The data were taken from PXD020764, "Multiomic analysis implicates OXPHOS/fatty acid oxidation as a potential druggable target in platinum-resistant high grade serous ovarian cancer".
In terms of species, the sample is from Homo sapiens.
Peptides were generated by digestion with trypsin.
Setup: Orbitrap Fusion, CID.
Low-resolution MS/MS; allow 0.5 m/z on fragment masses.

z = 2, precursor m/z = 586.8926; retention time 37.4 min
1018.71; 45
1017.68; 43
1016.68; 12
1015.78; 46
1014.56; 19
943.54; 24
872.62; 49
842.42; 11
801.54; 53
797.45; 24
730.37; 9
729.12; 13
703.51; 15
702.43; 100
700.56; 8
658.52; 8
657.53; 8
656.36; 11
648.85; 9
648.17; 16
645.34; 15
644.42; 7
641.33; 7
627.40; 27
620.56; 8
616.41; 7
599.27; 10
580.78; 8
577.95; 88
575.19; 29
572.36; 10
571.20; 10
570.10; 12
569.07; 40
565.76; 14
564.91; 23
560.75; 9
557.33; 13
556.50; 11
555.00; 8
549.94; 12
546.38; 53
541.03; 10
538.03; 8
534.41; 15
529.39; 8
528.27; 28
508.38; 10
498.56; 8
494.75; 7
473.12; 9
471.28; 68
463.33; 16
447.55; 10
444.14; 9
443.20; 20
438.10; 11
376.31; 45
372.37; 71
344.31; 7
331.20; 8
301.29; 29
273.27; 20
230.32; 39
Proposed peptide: (tmt)-AAVGVK(ac)K(tmt) (prob. 0.99)
Modifications: a TMT 6/10/11-plex tag on the N-terminus, acetylation on K6 and a TMT 6/10/11-plex tag on K7 | Molecular formula: C48[13C]8H99N11[15N]2O13 | Calculated monoisotopic mass: 1171.7694 Da | Error: +1.0 ppm | Bond coverage: 6 of 6 | Source protein: Large ribosomal subunit protein uL4 (RPL4, P36578) | Location: 385-391 | Precursor neutral mass: 1171.771 Da | Residues the ladder does not order: none
Peak annotations:
1018.71; 45 <unassigned>
1017.68; 43 <unassigned>
1016.68; 12 <unassigned>
1015.78; 46 <unassigned>
1014.56; 19 <unassigned>
943.54; 24 <unassigned>
872.62; 49 <y6>
842.42; 11 <unassigned>
801.54; 53 <y5>
797.45; 24 <b6>
730.37; 9 <unassigned>
729.12; 13 <unassigned>
703.51; 15 <y4 13C>
702.43; 100 <y4>
700.56; 8 <unassigned>
658.52; 8 <unassigned>
657.53; 8 <unassigned>
656.36; 11 <unassigned>
648.85; 9 <unassigned>
648.17; 16 <unassigned>
645.34; 15 <y3>
644.42; 7 <unassigned>
641.33; 7 <unassigned>
627.40; 27 <b5 or y3-H2O>
620.56; 8 <unassigned>
616.41; 7 <unassigned>
599.27; 10 <unassigned>
580.78; 8 <unassigned>
577.95; 88 <parent-H2O 2+>
575.19; 29 <unassigned>
572.36; 10 <unassigned>
571.20; 10 <unassigned>
570.10; 12 <unassigned>
569.07; 40 <unassigned>
565.76; 14 <unassigned>
564.91; 23 <unassigned>
560.75; 9 <unassigned>
557.33; 13 <unassigned>
556.50; 11 <unassigned>
555.00; 8 <unassigned>
549.94; 12 <unassigned>
546.38; 53 <y2>
541.03; 10 <unassigned>
538.03; 8 <unassigned>
534.41; 15 <unassigned>
529.39; 8 <unassigned>
528.27; 28 <b4 or y2-H2O>
508.38; 10 <unassigned>
498.56; 8 <unassigned>
494.75; 7 <unassigned>
473.12; 9 <unassigned>
471.28; 68 <b3>
463.33; 16 <unassigned>
447.55; 10 <unassigned>
444.14; 9 <unassigned>
443.20; 20 <unassigned>
438.10; 11 <unassigned>
376.31; 45 <y1>
372.37; 71 <b2>
344.31; 7 <a2>
331.20; 8 <unassigned>
301.29; 29 <b1>
273.27; 20 <a1>
230.32; 39 <unassigned>